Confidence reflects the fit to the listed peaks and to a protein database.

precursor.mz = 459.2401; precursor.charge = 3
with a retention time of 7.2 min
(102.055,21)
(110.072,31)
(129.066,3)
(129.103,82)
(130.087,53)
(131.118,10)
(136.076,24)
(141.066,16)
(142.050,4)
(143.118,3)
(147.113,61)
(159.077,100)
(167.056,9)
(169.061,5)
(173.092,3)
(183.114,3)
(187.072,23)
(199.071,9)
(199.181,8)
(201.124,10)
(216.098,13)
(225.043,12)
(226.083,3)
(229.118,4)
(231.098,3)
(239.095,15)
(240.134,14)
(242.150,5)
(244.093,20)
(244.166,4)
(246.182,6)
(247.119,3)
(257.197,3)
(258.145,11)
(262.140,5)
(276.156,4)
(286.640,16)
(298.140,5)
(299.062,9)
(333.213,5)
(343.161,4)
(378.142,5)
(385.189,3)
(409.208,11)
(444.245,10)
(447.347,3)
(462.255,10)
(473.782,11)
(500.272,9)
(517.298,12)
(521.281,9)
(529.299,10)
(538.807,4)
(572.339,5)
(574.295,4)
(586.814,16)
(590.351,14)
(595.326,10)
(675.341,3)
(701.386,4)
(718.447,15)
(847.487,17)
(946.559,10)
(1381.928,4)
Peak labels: 147.113 = y1 +K, 246.182 = y2 +V, 333.213 = y3 +S, 462.255 = y4 +E, 590.351 = y5 +K, 718.447 = y6 +K, 847.487 = y7 +E, 946.559 = y8 +V, 473.782 = y8++, 595.326 = y10++ +NE, 187.072 = b2 +DA, 129.103 = y1-H2O, 130.087 = y1-NH3, 444.245 = y4-H2O, 572.339 = y5-H2O, 529.299 = y9-H2O++, 586.814 = y10-NH3++, 169.061 = b2-H2O, 159.077 = a2, 201.124 = internal EV-CO, 216.098 = internal NE-CO, 226.083 = internal NE-H2O, 229.118 = internal EV, 240.134 = internal EK-H2O, 244.093 = internal NE, 257.197 = internal KK, 258.145 = internal EK, 343.161 = internal NEV, 102.055 = immonium E
Peptide candidates:
1. DANEVEKKESVK | high, 99%
PTMs: none
Elemental formula: C57H98N16O23
Calculated mass: 1374.6991 Da
Precursor error: -0.4 ppm
Intensity explained: 67%
Organism: Mus musculus
Precursor neutral mass: 1374.698 Da
Order not fixed by the main ion series: D1-A2, N3-E4

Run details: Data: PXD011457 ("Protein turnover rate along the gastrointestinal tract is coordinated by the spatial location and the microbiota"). Material from Mus musculus was analysed. Sample conditions: fraction: SAX fraction pH 3. Cleavage enzyme: trypsin. Frag. method: HCD.